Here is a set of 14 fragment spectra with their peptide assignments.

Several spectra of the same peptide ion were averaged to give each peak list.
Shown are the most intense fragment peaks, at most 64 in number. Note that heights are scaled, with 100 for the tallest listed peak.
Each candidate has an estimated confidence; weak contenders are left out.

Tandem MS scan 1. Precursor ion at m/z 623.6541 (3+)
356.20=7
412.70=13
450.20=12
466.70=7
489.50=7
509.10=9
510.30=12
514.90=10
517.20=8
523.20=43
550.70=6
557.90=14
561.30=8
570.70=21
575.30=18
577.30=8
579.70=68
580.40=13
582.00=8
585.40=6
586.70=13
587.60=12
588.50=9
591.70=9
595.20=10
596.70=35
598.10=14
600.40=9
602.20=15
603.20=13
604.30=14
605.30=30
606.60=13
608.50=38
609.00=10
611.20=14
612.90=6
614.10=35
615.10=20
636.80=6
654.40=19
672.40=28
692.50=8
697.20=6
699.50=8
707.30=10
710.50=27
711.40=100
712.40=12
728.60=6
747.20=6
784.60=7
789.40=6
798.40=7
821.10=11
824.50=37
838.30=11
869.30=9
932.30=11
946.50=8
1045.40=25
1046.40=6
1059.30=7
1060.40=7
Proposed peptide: QPVFMTNNLIGGFFQR
Posterior probability: 90%
Theoretical neutral mass: 1867.9403 Da
Fragment annotation:
- 356.20: y6^2
- 450.20: y3
- 466.70: b8^2
- 523.20: b9^2
- 579.70: b10^2
- 585.40: b5-18
- 608.50: b11^2
- 636.80: b12^2
- 654.40: y5
- 699.50: y12^2
- 710.50: b13^2
- 711.40: y6
- 712.40: y6 isotope
- 824.50: y7

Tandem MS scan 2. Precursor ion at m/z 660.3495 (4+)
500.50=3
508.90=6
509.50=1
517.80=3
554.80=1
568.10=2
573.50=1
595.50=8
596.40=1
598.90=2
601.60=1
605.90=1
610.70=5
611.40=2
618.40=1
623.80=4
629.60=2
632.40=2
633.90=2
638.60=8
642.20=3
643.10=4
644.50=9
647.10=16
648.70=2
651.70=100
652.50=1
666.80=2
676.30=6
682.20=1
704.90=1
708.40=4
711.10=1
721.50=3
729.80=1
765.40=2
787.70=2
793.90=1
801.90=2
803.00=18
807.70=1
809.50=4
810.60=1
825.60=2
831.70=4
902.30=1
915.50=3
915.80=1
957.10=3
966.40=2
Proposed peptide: LSTDFIHKPSLSDYPQTISTFIK
Posterior probability: 90%
Theoretical neutral mass: 2637.3690 Da
Fragment annotation:
- 595.50: y5
- 596.40: y5 isotope
- 644.50: b17^3
- 708.40: y6
- 721.50: b13^2
- 803.00: b14^2
- 809.50: y7
- 810.60: y7 isotope
- 915.50: b16^2

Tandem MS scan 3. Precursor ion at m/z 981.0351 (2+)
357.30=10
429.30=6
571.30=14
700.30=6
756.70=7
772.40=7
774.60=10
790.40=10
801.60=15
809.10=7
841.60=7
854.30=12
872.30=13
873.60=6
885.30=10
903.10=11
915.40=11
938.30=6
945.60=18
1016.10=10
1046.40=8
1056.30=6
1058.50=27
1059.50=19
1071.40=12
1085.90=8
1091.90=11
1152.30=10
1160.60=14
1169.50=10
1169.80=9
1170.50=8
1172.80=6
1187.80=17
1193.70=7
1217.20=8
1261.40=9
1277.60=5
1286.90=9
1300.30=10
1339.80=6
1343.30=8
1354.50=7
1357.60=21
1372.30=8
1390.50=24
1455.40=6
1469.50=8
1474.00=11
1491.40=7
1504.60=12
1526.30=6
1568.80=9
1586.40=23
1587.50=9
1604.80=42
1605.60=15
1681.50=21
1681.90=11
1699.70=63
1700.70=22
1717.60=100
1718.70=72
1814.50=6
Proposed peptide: LTEIFGLEWATETIIPK
Posterior probability: 99%
Theoretical neutral mass: 1960.0557 Da
Fragment annotation:
- 357.30: y3
- 429.30: a4
- 571.30: y5
- 700.30: y6
- 801.60: y7
- 854.30: y8-18
- 872.30: y8
- 885.30: b8-18
- 915.40: y16-18^2
- 1058.50: y9
- 1059.50: y9 isotope
- 1071.40: b9-18
- 1160.60: b10
- 1169.50: y10-18
- 1261.40: b11
- 1339.80: y12-18
- 1357.60: y12
- 1390.50: b12
- 1491.40: b13
- 1504.60: y13
- 1604.80: b14
- 1699.70: b15-18
- 1700.70: b15-18 isotope
- 1717.60: b15
- 1718.70: b15 isotope

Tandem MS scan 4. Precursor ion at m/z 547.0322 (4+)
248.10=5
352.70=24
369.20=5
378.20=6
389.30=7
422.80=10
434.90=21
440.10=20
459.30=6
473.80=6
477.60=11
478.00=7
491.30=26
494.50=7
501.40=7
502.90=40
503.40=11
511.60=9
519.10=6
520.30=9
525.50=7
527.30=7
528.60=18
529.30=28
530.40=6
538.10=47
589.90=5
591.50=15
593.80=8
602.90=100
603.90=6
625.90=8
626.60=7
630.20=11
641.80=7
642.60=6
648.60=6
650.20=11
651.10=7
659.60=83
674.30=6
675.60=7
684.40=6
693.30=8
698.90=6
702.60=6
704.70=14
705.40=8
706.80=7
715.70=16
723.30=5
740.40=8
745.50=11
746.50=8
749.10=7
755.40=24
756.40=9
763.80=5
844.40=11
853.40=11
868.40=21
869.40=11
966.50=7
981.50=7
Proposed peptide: KIPTDEAIILSC[+57.0215]VDNFHGR
Posterior probability: 99%
Theoretical neutral mass: 2184.0997 Da
Fragment annotation:
- 369.20: y3
- 422.80: y7^2
- 434.90: b8^2
- 440.10: b4 or y11^3
- 477.60: y12^3
- 491.30: b9^2
- 502.90: y8^2
- 591.50: b11^2
- 602.90: y10^2
- 630.20: y5
- 659.60: y11^2
- 684.40: b6
- 715.70: y12^2
- 745.50: y6
- 755.40: b7
- 756.40: b7 isotope
- 844.40: y7
- 868.40: b8
- 869.40: b8 isotope
- 981.50: b9

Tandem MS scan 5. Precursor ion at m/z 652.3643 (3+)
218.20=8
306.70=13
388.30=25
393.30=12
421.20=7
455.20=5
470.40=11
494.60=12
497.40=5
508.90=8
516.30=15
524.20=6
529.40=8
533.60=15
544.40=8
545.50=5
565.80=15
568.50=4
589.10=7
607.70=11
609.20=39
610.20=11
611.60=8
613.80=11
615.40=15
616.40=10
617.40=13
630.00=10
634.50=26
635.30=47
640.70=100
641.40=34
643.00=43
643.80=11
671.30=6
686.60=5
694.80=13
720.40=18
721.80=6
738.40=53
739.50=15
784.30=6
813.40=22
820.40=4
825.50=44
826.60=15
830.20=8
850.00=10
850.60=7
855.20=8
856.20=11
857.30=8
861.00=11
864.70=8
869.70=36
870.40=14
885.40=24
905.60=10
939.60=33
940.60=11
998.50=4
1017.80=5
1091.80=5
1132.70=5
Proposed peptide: QQPTLGIFMNPLVQGIAK
Posterior probability: 99%
Theoretical neutral mass: 1954.0710 Da
Fragment annotation:
- 218.20: y2
- 388.30: y4
- 455.20: b4
- 470.40: y9^2
- 508.90: b9^2
- 516.30: y5
- 565.80: b10^2
- 609.20: y11^2
- 615.40: y6
- 694.80: y13^2
- 720.40: b7-18 or b13^2
- 738.40: b7
- 739.50: b7 isotope
- 813.40: b15^2
- 825.50: y8
- 826.60: y8 isotope
- 850.00: y16^2
- 869.70: b16^2
- 885.40: b8
- 939.60: y9
- 940.60: y9 isotope
- 998.50: b9-18

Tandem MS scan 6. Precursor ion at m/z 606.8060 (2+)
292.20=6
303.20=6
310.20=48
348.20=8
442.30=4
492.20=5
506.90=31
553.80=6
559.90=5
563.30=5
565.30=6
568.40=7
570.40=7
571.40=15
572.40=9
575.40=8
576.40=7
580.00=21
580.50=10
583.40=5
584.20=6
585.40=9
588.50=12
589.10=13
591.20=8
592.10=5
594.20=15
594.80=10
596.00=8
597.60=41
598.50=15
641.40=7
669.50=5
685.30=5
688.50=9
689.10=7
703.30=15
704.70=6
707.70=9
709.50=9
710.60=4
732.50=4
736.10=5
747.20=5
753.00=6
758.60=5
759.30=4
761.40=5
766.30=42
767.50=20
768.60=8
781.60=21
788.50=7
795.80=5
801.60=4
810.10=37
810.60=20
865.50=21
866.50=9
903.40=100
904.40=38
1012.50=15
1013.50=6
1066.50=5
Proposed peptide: SLFVGHFDYK
Posterior probability: 99%
Theoretical neutral mass: 1211.5975 Da
Fragment annotation:
- 292.20: y2-18
- 310.20: y2
- 348.20: b3
- 506.90: y8^2
- 597.60: precursor-18^2
- 641.40: b6
- 709.50: y5
- 710.60: y5 isotope
- 766.30: y6
- 788.50: b7
- 865.50: y7
- 866.50: y7 isotope
- 903.40: b8
- 904.40: b8 isotope
- 1012.50: y8
- 1013.50: y8 isotope
- 1066.50: b9

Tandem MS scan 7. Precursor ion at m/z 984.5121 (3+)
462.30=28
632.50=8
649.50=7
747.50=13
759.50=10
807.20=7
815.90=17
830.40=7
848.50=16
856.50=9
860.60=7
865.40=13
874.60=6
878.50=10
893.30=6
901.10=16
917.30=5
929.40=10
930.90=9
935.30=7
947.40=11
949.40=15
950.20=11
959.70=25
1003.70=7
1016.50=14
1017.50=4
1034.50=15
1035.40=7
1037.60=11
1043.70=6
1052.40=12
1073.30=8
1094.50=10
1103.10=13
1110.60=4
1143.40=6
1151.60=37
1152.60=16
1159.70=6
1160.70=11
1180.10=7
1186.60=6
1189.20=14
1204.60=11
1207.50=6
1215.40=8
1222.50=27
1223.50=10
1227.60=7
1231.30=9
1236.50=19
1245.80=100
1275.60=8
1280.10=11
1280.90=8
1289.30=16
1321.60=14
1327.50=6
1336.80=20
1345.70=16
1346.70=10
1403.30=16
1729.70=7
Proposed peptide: IM[+15.9949]IFGAGTAGVGIANQIVAGM[+15.9949]VTDGLSLDK
Posterior probability: 99%
Theoretical neutral mass: 2950.5144 Da
Fragment annotation:
- 462.30: y4
- 632.50: y6
- 649.50: b6
- 747.50: y7
- 759.50: b16^2
- 815.90: b17^2
- 848.50: y8
- 856.50: b18-18^2
- 860.60: b9-18
- 865.40: b18^2 or y17-18^2
- 874.60: y17^2
- 878.50: b9
- 901.10: b19^2
- 929.40: b20^2 or y9-18
- 930.90: y18^2
- 935.30: b10
- 947.40: y9
- 959.70: y19^2
- 1016.50: b11-18
- 1017.50: b11-18 isotope
- 1034.50: b11
- 1035.40: b11 isotope
- 1037.60: y21^2
- 1043.70: b22-18^2
- 1052.40: b22^2
- 1073.30: y22^2
- 1094.50: y10
- 1103.10: b23^2
- 1151.60: y11
- 1152.60: y11 isotope
- 1160.70: b24^2
- 1180.10: b25-18^2
- 1186.60: b13-18
- 1189.20: b25^2
- 1204.60: b13 or y12-18
- 1222.50: y12
- 1223.50: y12 isotope
- 1245.80: b26^2
- 1275.60: b14
- 1289.30: b27^2
- 1321.60: y13
- 1336.80: b28-18^2
- 1345.70: b28^2
- 1403.30: b29^2

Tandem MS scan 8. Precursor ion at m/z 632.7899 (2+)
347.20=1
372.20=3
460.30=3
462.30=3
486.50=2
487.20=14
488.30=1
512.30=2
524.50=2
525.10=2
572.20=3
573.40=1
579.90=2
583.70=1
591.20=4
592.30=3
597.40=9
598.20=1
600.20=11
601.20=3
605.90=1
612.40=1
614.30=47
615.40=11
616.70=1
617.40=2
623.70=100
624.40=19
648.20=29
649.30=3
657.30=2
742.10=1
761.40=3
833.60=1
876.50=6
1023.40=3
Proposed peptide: QIM[+15.9949]DLGEDAEK
Posterior probability: 99%
Theoretical neutral mass: 1263.5653 Da
Fragment annotation:
- 347.20: y3
- 372.20: b3-17
- 462.30: y4
- 487.20: b4-17
- 488.30: b4-17 isotope
- 512.30: y9^2
- 591.20: y5
- 600.20: b5-17
- 601.20: b5-17 isotope
- 623.70: precursor-18^2
- 648.20: y6
- 649.30: y6 isotope
- 761.40: y7
- 876.50: y8
- 1023.40: y9

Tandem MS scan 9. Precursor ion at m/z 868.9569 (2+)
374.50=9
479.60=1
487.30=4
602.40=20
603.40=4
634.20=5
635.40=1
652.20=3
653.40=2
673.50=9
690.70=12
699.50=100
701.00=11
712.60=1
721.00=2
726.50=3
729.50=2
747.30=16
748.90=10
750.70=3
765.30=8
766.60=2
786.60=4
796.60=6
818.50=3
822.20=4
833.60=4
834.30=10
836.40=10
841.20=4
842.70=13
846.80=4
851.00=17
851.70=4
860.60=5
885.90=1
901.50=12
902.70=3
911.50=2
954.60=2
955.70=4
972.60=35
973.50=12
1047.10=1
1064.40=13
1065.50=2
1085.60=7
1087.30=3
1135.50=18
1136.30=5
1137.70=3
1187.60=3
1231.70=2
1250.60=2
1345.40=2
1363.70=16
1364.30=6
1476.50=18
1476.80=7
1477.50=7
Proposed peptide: Q[-17.0265]EVPNTIADLADILNK
Posterior probability: 99%
Theoretical neutral mass: 1735.8992 Da
Fragment annotation:
- 374.50: y3
- 487.30: y4
- 602.40: y5
- 603.40: y5 isotope
- 634.20: b6-18
- 652.20: b6
- 673.50: y6
- 699.50: y13^2
- 747.30: b7-18
- 748.90: y14^2
- 765.30: b7
- 786.60: y7
- 818.50: b8-18
- 836.40: b8
- 901.50: y8
- 954.60: y9-18
- 972.60: y9
- 973.50: y9 isotope
- 1064.40: b10
- 1065.50: b10 isotope
- 1085.60: y10
- 1135.50: b11
- 1136.30: b11 isotope
- 1250.60: b12
- 1363.70: b13
- 1476.80: b14

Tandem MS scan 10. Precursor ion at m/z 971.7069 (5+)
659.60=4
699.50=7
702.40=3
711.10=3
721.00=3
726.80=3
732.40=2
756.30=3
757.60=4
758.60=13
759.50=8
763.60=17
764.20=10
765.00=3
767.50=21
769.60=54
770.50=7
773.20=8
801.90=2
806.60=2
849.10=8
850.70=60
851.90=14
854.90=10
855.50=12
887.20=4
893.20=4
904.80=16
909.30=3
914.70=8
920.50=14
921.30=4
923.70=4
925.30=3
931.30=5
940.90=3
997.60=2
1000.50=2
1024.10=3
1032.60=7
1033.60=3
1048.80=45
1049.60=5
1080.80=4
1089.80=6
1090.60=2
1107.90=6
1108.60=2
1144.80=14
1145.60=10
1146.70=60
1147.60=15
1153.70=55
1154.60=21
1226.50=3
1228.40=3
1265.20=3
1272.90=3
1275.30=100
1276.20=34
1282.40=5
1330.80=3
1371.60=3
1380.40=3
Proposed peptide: QAILQHKPVYIEIPTNM[+15.9949]ANQPC[+57.0215]PVPGPISAVISPEISDKESLEK
Posterior probability: 90%
Theoretical neutral mass: 4853.4983 Da
Fragment annotation:
- 767.50: b13^2
- 850.70: y24^3
- 855.50: b22^3
- 920.50: b24^3
- 1048.80: y9 or y20^2
- 1146.70: y22^2
- 1153.70: b20^2
- 1275.30: y24^2
- 1380.40: b24^2

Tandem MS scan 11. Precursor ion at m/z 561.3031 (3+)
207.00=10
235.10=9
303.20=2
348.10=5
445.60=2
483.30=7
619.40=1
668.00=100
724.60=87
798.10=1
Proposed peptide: SFLPSVSYLIHQYK
Posterior probability: 90%
Theoretical neutral mass: 1680.8875 Da
Fragment annotation:
- 207.00: a2
- 235.10: b2
- 348.10: b3
- 668.00: y11^2
- 724.60: y12^2

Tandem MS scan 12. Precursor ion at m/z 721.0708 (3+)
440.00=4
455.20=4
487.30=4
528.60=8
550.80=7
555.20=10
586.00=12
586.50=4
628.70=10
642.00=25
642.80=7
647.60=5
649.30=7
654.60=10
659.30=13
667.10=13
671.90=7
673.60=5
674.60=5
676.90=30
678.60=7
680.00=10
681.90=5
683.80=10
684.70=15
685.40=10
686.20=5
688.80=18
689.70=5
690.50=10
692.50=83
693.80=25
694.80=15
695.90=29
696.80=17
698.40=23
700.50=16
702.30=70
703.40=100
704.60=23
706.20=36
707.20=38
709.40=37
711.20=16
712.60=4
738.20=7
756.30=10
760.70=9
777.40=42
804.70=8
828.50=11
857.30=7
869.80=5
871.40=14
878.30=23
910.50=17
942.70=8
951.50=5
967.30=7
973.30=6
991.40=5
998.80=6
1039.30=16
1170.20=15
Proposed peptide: IPIYGVIPADMLTPSVAYLK
Posterior probability: 90%
Theoretical neutral mass: 2160.1905 Da
Fragment annotation:
- 586.00: b11^2
- 654.60: y12^2
- 680.00: y6
- 683.80: b13-18^2
- 692.50: b13^2
- 703.40: y13^2
- 738.20: b7-18
- 756.30: b7
- 777.40: y7
- 869.80: b17^2
- 878.30: y8
- 951.50: b18^2
- 973.30: y9-18
- 991.40: y9
- 1039.30: b10

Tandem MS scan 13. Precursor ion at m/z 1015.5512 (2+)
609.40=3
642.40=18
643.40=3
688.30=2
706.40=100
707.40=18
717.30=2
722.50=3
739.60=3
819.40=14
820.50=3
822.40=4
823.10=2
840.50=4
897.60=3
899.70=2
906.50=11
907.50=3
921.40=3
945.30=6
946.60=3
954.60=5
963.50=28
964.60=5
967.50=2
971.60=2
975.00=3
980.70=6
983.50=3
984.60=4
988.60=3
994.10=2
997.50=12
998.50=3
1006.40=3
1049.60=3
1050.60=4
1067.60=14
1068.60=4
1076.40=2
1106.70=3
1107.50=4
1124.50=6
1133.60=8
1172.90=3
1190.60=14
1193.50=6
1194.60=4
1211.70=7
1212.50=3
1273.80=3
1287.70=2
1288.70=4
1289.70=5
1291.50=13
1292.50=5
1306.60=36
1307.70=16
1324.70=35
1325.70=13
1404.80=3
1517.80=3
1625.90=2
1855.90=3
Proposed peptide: LVSNVLITGGLGSLPGM[+15.9949]ETR
Posterior probability: 99%
Theoretical neutral mass: 2029.0878 Da
Fragment annotation:
- 688.30: y6-18
- 706.40: y6
- 707.40: y6 isotope
- 722.50: b7-17
- 739.60: b7
- 819.40: y7
- 820.50: y7 isotope
- 840.50: b8
- 897.60: b9
- 906.50: y8
- 907.50: y8 isotope
- 954.60: b10
- 963.50: y9
- 964.60: y9 isotope
- 1049.60: b11-18
- 1050.60: b11-17
- 1067.60: b11
- 1068.60: b11 isotope
- 1106.70: b12-18
- 1133.60: y11
- 1190.60: y12
- 1211.70: b13
- 1212.50: b13 isotope
- 1291.50: y13
- 1292.50: y13 isotope
- 1324.70: b14
- 1325.70: b14 isotope
- 1517.80: y15
- 1625.90: b17
- 1855.90: b19

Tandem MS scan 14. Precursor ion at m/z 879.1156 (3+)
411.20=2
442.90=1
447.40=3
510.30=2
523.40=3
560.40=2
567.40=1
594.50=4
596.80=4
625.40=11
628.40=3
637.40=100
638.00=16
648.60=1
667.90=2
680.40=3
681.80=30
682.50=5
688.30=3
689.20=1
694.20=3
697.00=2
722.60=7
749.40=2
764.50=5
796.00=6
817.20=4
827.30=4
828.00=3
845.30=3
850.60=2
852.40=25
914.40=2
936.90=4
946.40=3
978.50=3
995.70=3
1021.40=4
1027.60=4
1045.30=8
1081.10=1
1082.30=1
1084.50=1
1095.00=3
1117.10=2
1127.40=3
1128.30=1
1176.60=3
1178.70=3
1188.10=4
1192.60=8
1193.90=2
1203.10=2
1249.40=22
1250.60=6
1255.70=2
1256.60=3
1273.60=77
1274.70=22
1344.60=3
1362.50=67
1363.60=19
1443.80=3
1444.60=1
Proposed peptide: M[+15.9949]AAADLVEEVFGIPPTDVGIFSVNK
Posterior probability: 99%
Theoretical neutral mass: 2634.3251 Da
Fragment annotation:
- 625.40: b12^2
- 637.40: y12^2
- 681.80: b13^2
- 688.30: b7
- 689.20: b7 isotope
- 764.50: y7
- 796.00: y15^2
- 817.20: b8
- 946.40: b9
- 978.50: y9
- 1021.40: b20^2
- 1045.30: b10
- 1095.00: b21^2
- 1176.60: y11
- 1188.10: b23^2
- 1192.60: b11
- 1249.40: b12
- 1250.60: b12 isotope
- 1273.60: y12
- 1274.70: y12 isotope
- 1344.60: b13-18
- 1362.50: b13
- 1363.60: b13 isotope
- 1443.80: y14

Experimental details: organism=Schizosaccharomyces pombe. Which fragmentation method? CID. Expect fragment mass errors of up to 0.5 m/z.